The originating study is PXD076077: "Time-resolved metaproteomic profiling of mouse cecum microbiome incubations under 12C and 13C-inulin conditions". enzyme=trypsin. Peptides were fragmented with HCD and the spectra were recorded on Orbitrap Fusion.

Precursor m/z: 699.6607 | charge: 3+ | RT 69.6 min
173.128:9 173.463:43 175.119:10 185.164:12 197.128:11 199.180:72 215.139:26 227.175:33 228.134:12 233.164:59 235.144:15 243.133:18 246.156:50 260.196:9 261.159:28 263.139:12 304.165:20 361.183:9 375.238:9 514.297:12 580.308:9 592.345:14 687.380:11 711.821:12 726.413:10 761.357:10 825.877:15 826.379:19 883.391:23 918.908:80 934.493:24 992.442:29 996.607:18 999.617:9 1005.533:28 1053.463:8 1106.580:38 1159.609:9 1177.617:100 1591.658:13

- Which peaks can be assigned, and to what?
  y15 2+: 918.908
a2: 233.164
y2: 246.156
y16 2+: 992.442
b2: 261.159
y14 2+: 883.391
y13 2+ 13C: 826.379
y13 2+: 825.877
y11 2+: 711.821
y1: 175.119
y12 2+: 761.357
y3: 361.183

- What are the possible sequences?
  LFADEVNFDRDWLDDAR
Match probability: 99%